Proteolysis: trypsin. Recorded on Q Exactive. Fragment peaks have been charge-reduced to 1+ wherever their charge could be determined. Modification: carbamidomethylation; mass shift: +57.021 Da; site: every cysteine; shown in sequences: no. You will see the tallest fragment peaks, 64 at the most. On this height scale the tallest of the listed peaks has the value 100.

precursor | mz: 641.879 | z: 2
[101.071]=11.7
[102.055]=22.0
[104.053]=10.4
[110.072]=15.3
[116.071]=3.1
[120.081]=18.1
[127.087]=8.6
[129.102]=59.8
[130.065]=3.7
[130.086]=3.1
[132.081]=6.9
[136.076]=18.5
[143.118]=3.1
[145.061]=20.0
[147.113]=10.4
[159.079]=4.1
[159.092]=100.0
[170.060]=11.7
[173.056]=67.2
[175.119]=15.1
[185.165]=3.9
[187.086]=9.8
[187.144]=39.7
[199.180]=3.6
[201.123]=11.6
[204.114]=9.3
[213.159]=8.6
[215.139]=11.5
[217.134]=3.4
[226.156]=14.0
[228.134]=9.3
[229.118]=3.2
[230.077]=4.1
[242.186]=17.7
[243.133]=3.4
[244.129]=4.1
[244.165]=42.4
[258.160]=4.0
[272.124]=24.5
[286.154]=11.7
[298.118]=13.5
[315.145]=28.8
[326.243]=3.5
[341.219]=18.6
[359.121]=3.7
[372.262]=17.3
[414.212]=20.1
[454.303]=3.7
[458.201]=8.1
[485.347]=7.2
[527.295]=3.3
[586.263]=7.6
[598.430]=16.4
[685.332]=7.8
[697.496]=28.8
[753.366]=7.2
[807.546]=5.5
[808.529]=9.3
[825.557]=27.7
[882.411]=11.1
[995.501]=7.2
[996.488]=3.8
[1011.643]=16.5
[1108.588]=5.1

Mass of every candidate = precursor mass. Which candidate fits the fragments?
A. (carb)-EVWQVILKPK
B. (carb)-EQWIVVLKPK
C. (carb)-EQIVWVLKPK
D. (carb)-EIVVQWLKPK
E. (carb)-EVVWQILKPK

The answer is A. Per candidate, the matched b and y ions number 13 for A, 5 for B, 5 for C, 5 for D and 9 for E.

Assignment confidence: 90%
Assignments:
y1	147.113
y2	244.165
y3	372.262
y4	485.347
y5	598.430
y6	697.496
y7	825.557
y8	1011.643
b1	173.056
b2	272.124
b3	458.201
b4	586.263
b5	685.332
y1-H2O	129.102
y1-NH3	130.086
y2-H2O	226.156
y7-NH3	808.529
a1	145.061
a2	244.129
internal VI-CO	185.165
internal VI	213.159
internal QV	228.134
internal LK	242.186
internal VW-CO	258.160
internal VW	286.154
internal WQ	315.145
internal VIL	326.243
internal QVI	341.219
internal VWQ	414.212
internal QVIL	454.303
internal WQVI	527.295
Q immonium	101.071
E immonium	102.055
W immonium	159.092